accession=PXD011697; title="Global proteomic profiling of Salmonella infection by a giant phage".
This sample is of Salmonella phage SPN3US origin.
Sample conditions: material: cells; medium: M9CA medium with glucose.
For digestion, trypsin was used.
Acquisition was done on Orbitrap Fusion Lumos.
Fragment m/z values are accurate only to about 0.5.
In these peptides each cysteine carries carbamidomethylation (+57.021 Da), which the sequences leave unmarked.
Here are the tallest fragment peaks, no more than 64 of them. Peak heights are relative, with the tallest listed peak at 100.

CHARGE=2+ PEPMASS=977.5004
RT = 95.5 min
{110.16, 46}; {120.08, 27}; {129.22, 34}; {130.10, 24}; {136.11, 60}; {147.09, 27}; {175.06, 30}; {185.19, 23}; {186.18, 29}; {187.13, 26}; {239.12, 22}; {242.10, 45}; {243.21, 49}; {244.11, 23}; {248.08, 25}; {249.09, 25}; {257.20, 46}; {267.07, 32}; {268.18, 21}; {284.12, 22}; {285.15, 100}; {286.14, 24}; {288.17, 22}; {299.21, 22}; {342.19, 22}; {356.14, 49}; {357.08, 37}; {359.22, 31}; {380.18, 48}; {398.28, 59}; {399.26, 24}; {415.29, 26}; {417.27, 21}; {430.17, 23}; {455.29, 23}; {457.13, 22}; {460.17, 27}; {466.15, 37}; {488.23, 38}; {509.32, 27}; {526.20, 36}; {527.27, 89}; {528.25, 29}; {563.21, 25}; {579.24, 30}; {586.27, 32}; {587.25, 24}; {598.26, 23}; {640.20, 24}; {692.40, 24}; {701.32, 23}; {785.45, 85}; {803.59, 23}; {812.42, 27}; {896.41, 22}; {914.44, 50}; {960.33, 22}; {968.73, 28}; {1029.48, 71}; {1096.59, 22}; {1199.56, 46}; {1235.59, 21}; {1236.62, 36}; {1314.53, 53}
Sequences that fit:
1. [+42.0106]-ELLEIDGLDEPTVEALR 0.70
2. something else 0.30
Annotated peaks: 175.06 y(1) | 257.20 a(2) | 267.07 b(2)-H2O | 285.15 b(2) | 288.17 y(2) | 342.19 y(3)-NH3 | 359.22 y(3) | 380.18 b(3)-H2O | 398.28 b(3) | 488.23 y(4) | 509.32 b(4)-H2O | 527.27 b(4) | 528.25 b(4) isotope | 640.20 b(5) | 785.45 y(7) | 812.42 b(7) | 896.41 y(8)-H2O | 914.44 y(8) | 968.73 parent-H2O++ | 1029.48 y(9) | 1199.56 y(11) | 1314.53 y(12)